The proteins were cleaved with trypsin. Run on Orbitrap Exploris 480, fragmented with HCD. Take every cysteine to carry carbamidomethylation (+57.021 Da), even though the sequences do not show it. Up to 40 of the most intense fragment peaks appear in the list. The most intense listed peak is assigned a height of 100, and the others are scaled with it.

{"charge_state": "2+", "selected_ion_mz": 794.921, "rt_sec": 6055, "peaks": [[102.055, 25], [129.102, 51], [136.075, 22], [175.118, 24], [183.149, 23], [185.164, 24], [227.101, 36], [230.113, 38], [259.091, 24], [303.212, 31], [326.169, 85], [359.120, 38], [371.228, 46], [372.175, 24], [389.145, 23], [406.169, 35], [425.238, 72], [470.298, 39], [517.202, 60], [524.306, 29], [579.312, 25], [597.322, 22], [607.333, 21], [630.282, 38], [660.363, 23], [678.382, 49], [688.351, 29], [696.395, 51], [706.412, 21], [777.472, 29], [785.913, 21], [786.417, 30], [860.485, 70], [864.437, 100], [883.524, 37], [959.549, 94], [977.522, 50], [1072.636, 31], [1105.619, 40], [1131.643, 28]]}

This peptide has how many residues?
A total of 13 residues.

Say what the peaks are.
175.118: y1
303.212: y2
660.363: y5
860.485: y7
959.549: y8
1072.636: y9
389.145: b3
517.202: b4
630.282: b5
785.913: precursor-H2O 2+
786.417: precursor-NH3 2+
406.169: internal YNQ
102.055: Imm-E
136.075: Imm-Y

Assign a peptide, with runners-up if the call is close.
[-17.0265]-QYNQIVSLLEDKR (0.99)

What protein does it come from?
Tetratricopeptide repeat protein (DWW10_13300, A0A412Y6B1, Bacteroides intestinalis), residues 9 to 21 (shared; other genes: 3).

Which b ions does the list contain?
b3, b4 and b5.